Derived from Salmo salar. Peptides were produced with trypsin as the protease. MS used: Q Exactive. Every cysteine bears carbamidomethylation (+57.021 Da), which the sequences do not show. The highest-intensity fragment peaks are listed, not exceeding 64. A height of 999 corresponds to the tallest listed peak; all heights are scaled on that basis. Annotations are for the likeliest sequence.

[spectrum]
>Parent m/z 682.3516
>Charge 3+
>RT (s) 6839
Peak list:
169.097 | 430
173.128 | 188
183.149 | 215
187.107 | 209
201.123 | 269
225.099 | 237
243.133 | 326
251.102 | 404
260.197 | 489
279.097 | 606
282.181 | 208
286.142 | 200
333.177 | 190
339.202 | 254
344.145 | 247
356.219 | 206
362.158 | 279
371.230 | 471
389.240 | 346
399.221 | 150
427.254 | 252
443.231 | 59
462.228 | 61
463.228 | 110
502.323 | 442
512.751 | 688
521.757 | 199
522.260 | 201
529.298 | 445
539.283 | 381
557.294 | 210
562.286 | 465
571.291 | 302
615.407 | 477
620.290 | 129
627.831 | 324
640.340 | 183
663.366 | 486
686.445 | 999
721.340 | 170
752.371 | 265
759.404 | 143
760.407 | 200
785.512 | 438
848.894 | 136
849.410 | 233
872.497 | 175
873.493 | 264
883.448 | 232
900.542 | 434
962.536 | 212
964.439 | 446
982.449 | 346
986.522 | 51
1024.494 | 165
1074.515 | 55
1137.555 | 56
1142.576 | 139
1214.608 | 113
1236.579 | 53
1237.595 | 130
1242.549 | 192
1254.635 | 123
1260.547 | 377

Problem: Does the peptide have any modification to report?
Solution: Modifications to report: none.

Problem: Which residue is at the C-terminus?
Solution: Lysine (K)

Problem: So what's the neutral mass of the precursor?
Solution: 2044.033 Da [(m/z − 1.00728) × 3].

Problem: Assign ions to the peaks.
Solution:
686.445	y6+
260.197	y2+
615.407	y5+
371.230	y3-H2O+
964.439	b8-H2O+
529.298	a5+
502.323	y4+
785.512	y7+
900.542	y8+
539.283	b5-H2O+
1260.547	b10+
982.449	b8+
389.240	y3+
427.254	internal ALIE
849.410	b7-H2O+
557.294	b5+
356.219	internal LIE
286.142	internal DVA
399.221	internal DVAL

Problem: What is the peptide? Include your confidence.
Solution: {"EGIKEFYDYDVALIELK": "99%"}

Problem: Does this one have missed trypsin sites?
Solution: The enzyme failed to cut after K4, giving a count of 1.

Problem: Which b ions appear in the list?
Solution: b5, b8 and b10.

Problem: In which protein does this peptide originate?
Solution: C3/C5 convertase (LOC106602980, A0A1S3RH23), residues 561 to 577.

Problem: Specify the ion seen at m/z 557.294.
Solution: Peak m/z 557.294 -> b5+: the first 5 residues (EGIKE), charge 1+.